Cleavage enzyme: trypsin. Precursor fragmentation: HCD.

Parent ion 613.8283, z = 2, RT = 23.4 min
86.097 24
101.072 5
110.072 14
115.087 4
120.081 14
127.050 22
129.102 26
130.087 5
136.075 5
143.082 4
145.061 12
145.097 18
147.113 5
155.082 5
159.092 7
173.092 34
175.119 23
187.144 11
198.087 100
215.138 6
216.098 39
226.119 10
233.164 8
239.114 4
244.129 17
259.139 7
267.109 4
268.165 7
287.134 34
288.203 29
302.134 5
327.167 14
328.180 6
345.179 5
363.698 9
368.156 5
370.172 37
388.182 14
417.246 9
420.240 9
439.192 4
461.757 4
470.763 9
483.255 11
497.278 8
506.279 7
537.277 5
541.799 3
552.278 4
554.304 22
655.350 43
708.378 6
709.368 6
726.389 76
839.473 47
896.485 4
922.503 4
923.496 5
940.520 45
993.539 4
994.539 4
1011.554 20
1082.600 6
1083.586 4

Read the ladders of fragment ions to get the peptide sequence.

The neutral mass calculated from the precursor m/z 613.8283 and charge 2+ is 1225.642 Da.

Here is the y series, read from the C-terminus and starting from water plus a proton (19.018):
y1 175.119: +156.101 = R
y2 288.203: +113.084 = L/I
y3 417.246: +129.043 = E
y4 554.304: +137.058 = H
y5 655.350: +101.046 = T
y6 726.389: +71.039 = A
y7 839.473: +113.084 = L/I
y8 940.520: +101.047 = T
y9 1011.554: +71.034 = A
y10 1082.600: +71.046 = A
The last y ion falls 144.05 short of MH+, which corresponds to maybe G + S; order not shown

b series (read from the N-terminus; start 1.007, a proton):
b 145.061: +144.054 = maybe G + S; order not shown
b 216.098: +71.037 = A
b 287.134: +71.036 = A
b 388.182: +101.048 = T

From these steps alone: (144.054 Da)AATLATHELR. I and L are not distinguished.

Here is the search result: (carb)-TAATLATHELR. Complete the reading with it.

144.054 = (carb)-T (calculated 144.053)
Whole peptide: calculated 1225.641 Da, measured 1225.642.

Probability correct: 0.99
Annotated peaks:
175.12  y1
288.20  y2
417.25  y3
554.30  y4
655.35  y5
328.18  y5(2+)
726.39  y6
363.70  y6(2+)
839.47  y7
420.24  y7(2+)
940.52  y8
470.76  y8(2+)
1011.55  y9
506.28  y9(2+)
1082.60  y10
541.80  y10(2+)
145.06  b1
216.10  b2
287.13  b3
388.18  b4
537.28  y4-NH3
708.38  y6-H2O
709.37  y6-NH3
922.50  y8-H2O
923.50  y8-NH3
461.76  y8-H2O(2+)
993.54  y9-H2O
994.54  y9-NH3
497.28  y9-H2O(2+)
198.09  b2-H2O
370.17  b4-H2O
483.26  b5-H2O
259.14  a3
115.09  internal-AA-CO
143.08  internal-AA
145.10  internal-AT-CO
155.08  internal-AT-H2O
173.09  internal-AT
187.14  internal-TL-CO
215.14  internal-TL
226.12  internal-AAT-H2O
239.11  internal-TH
244.13  internal-AAT
267.11  internal-HE
368.16  internal-THE
439.19  internal-ATHE
86.10  immonium L/I
110.07  immonium H